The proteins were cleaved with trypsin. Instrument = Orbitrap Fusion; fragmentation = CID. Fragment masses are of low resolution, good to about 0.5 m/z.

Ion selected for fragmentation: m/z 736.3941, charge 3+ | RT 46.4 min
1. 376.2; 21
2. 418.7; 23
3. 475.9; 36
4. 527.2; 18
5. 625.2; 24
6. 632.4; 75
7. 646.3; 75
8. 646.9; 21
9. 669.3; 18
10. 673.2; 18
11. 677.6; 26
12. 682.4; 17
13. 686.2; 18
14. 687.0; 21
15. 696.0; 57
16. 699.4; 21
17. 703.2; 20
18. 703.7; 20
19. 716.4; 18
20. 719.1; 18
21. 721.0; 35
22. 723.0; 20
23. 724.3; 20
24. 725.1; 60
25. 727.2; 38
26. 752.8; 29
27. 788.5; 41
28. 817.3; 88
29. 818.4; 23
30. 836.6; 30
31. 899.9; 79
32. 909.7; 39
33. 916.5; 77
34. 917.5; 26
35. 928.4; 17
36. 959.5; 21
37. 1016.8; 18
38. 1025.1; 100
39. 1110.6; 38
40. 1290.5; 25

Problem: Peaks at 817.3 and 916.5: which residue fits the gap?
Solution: The distance between the peaks is 99.2, which fits the residue mass of valine (V), 99.1.

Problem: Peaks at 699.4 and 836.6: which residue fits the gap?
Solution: They sit 137.2 apart, and that matches histidine (H) (residue mass 137.1).

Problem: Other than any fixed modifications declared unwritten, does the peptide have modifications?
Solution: Yes - a TMT 6/10/11-plex tag on the N-terminus.

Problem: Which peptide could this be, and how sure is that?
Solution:
1) (+229.16)-LGLWHNFGHVNALESQR - 0.99

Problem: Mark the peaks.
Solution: 418.7 = b5 2+ | 475.9 = b6 2+ | 527.2 = y9 2+ | 632.4 = y5 | 646.3 = b9 2+ | 677.6 = y12-H2O 2+ | 686.2 = y12 2+ or y6-NH3 | 696.0 = b10 2+ | 699.4 = b4 | 703.2 = y6 | 752.8 = b11 2+ | 788.5 = b12 2+ | 817.3 = y7 | 818.4 = y7 iso1 | 836.6 = b5 | 909.7 = b14 2+ | 916.5 = y8 | 917.5 = y8 iso1 | 1110.6 = y10

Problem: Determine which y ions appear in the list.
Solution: y5, y6, y7, y8, y9 and y10.

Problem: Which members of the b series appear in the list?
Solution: b4, b5, b6, b9, b10, b11, b12 and b14.

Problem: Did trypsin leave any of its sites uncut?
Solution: None.